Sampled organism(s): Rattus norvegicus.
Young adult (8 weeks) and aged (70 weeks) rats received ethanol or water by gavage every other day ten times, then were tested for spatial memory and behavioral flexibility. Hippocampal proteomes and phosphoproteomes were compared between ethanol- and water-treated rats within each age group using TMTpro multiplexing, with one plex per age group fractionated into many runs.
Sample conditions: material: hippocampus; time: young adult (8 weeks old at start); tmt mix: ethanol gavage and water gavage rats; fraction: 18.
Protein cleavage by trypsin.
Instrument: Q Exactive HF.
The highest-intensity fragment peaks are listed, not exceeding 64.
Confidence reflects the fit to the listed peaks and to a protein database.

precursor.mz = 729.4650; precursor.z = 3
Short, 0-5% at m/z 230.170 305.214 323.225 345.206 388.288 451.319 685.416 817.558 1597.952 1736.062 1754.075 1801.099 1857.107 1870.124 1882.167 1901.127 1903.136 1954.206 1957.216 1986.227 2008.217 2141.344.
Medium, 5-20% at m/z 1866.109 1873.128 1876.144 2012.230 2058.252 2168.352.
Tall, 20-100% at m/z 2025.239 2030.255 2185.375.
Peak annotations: cleaved tag (305.214); y1+ (451.319); b7++ (685.416); y4+ (817.558); b10+ (1736.062); y10+ (1754.075)
Assignment: K[TMTpro]TSTSQK[TMTpro]PLRK[TMTpro], about even / [TMTpro]-KTSTSQK[TMTpro]PLRK[TMTpro], less likely